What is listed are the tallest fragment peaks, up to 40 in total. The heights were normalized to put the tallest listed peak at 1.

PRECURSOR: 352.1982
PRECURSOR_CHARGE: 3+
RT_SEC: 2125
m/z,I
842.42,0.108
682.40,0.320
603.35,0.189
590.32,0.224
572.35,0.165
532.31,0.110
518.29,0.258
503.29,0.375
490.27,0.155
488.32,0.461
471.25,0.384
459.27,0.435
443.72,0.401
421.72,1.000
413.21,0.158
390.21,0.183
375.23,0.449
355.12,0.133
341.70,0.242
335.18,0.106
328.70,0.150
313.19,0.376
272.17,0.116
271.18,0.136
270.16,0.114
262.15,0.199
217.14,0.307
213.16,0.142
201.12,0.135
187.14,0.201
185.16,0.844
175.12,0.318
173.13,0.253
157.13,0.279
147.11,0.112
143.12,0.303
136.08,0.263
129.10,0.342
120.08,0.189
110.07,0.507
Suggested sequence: LVC[+57.0215]GHIISR 0.99
Mods: carbamidomethylation on C3
Formula: C45H79N15O12S
Theoretical neutral mass: 1053.5753 Da
Precursor error: -2.4 ppm
Cleavages seen: 8 of 8
Precursor neutral mass: 1053.573 Da
Ion assignments: 175.12 = y1 | 262.15 = y2 | 375.23 = y3 | 488.32 = y4 | 313.19 = y5 2+ | 682.40 = y6 | 341.70 = y6 2+ | 421.72 = y7 2+ | 471.25 = y8 2+ | 213.16 = b2 | 413.21 = y7-NH3 2+ | 185.16 = a2 | 173.13 = int. IS-CO | 201.12 = int. IS | 355.12 = int. C[+57.0215]GH | 110.07 = Imm-H

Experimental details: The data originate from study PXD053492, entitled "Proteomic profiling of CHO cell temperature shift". Source species: Cricetulus griseus. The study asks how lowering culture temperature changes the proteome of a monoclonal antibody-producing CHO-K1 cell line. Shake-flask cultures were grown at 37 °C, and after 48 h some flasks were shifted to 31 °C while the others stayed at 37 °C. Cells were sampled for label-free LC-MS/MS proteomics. Sample conditions: strain: CHO-K1 (monoclonal antibody producing); material: cells; medium: SFM-II; treatment: 37 °C (no shift). Protease used: trypsin. Tandem mass spectra were obtained on Orbitrap Eclipse by means of HCD fragmentation.